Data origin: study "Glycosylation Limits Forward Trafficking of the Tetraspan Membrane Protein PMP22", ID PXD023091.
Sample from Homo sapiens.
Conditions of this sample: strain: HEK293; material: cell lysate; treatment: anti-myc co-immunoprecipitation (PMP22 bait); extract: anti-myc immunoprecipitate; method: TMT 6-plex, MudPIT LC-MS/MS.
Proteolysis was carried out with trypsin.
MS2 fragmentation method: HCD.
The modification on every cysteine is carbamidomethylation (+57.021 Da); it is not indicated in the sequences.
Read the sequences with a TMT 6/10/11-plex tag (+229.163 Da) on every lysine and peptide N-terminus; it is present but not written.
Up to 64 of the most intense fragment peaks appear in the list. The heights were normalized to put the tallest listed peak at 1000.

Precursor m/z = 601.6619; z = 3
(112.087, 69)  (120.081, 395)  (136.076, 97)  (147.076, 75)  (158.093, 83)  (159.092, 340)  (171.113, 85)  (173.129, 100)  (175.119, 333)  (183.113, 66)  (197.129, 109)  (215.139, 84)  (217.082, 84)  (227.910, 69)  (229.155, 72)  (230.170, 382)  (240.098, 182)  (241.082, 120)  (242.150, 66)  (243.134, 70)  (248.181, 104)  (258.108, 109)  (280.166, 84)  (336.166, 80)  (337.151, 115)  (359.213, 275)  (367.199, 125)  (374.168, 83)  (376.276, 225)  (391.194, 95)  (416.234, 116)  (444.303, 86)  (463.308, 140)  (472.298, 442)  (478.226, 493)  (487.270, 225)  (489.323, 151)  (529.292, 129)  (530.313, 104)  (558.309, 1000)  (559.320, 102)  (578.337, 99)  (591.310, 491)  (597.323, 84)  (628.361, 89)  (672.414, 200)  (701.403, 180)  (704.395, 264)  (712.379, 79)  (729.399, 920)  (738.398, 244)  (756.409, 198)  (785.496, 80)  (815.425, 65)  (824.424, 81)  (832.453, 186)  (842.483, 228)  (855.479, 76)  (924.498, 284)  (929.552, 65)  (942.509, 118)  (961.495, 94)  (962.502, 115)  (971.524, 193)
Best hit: EIQELEQLLSSER
Certainty: 0.99
Matched intensity: 43% | Backbone bonds with an ion: 10 of 12 | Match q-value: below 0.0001 | Source protein: Centromere protein F (CENPF, P49454) | Position in protein: 1580-1592
Labelled peaks:
* 729.399 = b4
* 478.226 = y4
* 591.310 = y5
* 472.298 = b2
* 230.170 = cleaved tag
* 175.119 = y1
* 359.213 = b1
* 704.395 = y6
* 842.483 = b5
* 971.524 = b6
* 832.453 = y7
* 701.403 = a4
* 391.194 = y3
* 961.495 = y8
* 444.303 = a2
* 374.168 = y3-17
* 158.093 = y1-17
* 712.379 = b4-17
* 112.087 = R-17 immonium
* 815.425 = y7-17